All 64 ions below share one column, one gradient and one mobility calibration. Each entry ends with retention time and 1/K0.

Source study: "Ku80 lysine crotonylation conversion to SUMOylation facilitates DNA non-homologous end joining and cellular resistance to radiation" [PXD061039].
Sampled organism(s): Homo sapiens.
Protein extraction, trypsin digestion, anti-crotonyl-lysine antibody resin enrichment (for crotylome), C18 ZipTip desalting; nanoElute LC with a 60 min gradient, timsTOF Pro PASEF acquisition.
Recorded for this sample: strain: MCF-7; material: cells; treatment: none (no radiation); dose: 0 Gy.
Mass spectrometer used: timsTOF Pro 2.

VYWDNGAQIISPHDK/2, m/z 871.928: 33.5 min, 1/K0 1.163
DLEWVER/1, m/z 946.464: 31.3 min, 1/K0 1.198
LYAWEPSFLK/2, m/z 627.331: 61.2 min, 1/K0 0.955
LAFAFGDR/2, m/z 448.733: 35.6 min, 1/K0 0.825
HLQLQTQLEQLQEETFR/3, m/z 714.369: 58.3 min, 1/K0 0.873
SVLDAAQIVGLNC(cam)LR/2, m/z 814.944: 68.0 min, 1/K0 1.077
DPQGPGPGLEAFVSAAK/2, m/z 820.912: 55.6 min, 1/K0 1.062
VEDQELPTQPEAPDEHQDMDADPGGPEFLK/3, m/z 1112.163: 47.3 min, 1/K0 1.066
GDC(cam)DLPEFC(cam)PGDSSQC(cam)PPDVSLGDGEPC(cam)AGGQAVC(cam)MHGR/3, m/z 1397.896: 52.3 min, 1/K0 1.121
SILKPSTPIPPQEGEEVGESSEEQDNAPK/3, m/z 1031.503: 33.3 min, 1/K0 1.058
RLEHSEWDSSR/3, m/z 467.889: 4.4 min, 1/K0 0.814
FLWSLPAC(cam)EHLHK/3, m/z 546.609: 40.3 min, 1/K0 0.833
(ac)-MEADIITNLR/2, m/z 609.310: 68.5 min, 1/K0 0.951
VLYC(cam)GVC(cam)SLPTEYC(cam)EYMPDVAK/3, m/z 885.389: 67.9 min, 1/K0 1.028
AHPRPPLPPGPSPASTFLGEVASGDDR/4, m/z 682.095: 52.3 min, 1/K0 1.014
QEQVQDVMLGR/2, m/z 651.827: 26.2 min, 1/K0 0.948
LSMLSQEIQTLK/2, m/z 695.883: 48.9 min, 1/K0 1.029
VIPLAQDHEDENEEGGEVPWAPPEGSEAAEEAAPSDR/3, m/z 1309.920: 51.0 min, 1/K0 1.120
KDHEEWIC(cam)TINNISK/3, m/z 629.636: 30.9 min, 1/K0 0.845
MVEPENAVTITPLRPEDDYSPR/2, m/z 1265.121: 47.5 min, 1/K0 1.315
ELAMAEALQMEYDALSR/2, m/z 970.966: 81.2 min, 1/K0 1.171
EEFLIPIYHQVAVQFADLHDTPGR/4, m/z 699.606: 76.9 min, 1/K0 0.966
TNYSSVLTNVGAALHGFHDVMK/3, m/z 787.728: 66.5 min, 1/K0 1.030
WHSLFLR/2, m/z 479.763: 29.1 min, 1/K0 0.861
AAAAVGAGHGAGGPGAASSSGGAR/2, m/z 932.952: 5.4 min, 1/K0 1.181
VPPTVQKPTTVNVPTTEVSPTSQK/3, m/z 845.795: 29.3 min, 1/K0 0.934
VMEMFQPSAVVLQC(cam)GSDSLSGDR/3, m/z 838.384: 67.3 min, 1/K0 0.963
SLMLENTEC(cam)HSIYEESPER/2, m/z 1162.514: 33.3 min, 1/K0 1.265
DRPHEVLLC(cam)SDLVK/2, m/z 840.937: 28.7 min, 1/K0 1.118
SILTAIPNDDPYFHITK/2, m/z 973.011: 60.1 min, 1/K0 1.183
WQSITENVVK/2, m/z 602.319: 28.2 min, 1/K0 0.917
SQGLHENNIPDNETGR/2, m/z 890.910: 8.0 min, 1/K0 1.069
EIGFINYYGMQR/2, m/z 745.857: 51.5 min, 1/K0 1.038
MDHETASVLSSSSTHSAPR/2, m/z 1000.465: 9.1 min, 1/K0 1.230
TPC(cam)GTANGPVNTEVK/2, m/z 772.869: 10.0 min, 1/K0 1.022
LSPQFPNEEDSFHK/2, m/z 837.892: 26.7 min, 1/K0 1.048
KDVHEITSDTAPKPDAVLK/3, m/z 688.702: 17.5 min, 1/K0 0.993
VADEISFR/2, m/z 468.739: 21.5 min, 1/K0 0.789
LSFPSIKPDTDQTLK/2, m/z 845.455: 41.4 min, 1/K0 1.072
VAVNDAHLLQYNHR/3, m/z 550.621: 17.3 min, 1/K0 0.847
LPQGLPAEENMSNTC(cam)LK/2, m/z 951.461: 37.9 min, 1/K0 1.157
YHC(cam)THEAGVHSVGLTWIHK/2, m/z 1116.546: 16.6 min, 1/K0 1.259
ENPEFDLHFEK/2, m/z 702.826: 33.6 min, 1/K0 0.989
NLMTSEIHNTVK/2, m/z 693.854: 18.5 min, 1/K0 1.028
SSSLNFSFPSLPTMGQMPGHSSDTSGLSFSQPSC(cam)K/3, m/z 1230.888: 75.7 min, 1/K0 1.125
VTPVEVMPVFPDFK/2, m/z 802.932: 74.7 min, 1/K0 1.063
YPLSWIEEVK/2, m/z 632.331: 56.8 min, 1/K0 0.949
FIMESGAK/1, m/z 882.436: 11.7 min, 1/K0 1.088
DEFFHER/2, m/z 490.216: 11.6 min, 1/K0 0.836
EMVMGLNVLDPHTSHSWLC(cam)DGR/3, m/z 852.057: 62.0 min, 1/K0 1.034
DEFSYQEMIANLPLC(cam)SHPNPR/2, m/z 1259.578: 70.2 min, 1/K0 1.313
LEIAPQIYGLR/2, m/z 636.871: 53.1 min, 1/K0 0.947
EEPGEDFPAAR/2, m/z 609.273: 16.5 min, 1/K0 0.898
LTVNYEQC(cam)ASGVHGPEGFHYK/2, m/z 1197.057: 30.0 min, 1/K0 1.302
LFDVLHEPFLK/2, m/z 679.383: 61.9 min, 1/K0 1.009
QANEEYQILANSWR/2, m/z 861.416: 49.4 min, 1/K0 1.082
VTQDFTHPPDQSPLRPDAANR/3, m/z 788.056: 23.1 min, 1/K0 0.948
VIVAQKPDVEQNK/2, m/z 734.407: 8.2 min, 1/K0 1.033
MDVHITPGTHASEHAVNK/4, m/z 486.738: 8.0 min, 1/K0 0.797
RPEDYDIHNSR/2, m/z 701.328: 2.0 min, 1/K0 0.973
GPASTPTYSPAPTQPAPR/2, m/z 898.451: 17.3 min, 1/K0 1.089
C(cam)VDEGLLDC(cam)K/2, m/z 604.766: 23.0 min, 1/K0 0.925
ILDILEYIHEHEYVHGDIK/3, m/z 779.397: 62.4 min, 1/K0 0.990
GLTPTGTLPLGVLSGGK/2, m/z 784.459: 62.8 min, 1/K0 1.073